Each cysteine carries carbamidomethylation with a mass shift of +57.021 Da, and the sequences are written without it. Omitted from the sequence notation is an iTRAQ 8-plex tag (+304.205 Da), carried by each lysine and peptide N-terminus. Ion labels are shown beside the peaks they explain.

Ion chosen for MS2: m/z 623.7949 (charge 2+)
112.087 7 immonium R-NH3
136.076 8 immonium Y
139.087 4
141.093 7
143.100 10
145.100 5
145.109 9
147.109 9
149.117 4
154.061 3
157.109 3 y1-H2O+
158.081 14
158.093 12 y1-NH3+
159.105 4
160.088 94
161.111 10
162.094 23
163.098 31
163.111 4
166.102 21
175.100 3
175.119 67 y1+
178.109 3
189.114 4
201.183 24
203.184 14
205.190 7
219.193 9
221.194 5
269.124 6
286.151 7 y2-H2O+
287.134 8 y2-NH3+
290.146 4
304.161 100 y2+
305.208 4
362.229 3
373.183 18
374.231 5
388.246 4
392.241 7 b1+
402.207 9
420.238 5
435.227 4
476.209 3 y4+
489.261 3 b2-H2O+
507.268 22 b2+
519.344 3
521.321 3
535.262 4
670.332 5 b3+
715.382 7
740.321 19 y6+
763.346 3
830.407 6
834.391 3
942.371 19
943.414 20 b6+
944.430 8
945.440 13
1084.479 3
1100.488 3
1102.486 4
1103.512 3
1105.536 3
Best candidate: SDYTGDER
How sure: high, 99%
Calculated mass: 1245.5780 Da
Intensity explained: 38%
Backbone bonds with an ion: 6 of 7
Order not fixed by the main ion series: G5-D6

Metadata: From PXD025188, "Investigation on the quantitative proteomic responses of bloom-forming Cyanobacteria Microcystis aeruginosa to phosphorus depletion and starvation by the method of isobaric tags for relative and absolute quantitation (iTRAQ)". The analysed material came from Microcystis aeruginosa. The study asks how phosphorus limitation changes the proteome of the bloom-forming cyanobacterium Microcystis aeruginosa FACHB-905 and its microcystin production. Cultures were grown for 7 days at 5.4, 0.054 or 0 mg/L phosphorus, and biological replicates were combined in one 8-plex iTRAQ experiment. The runs are the 15 SCX fractions of that single labelled mixture. Enzyme: trypsin. Instrument: Q Exactive HF; fragmentation: HCD.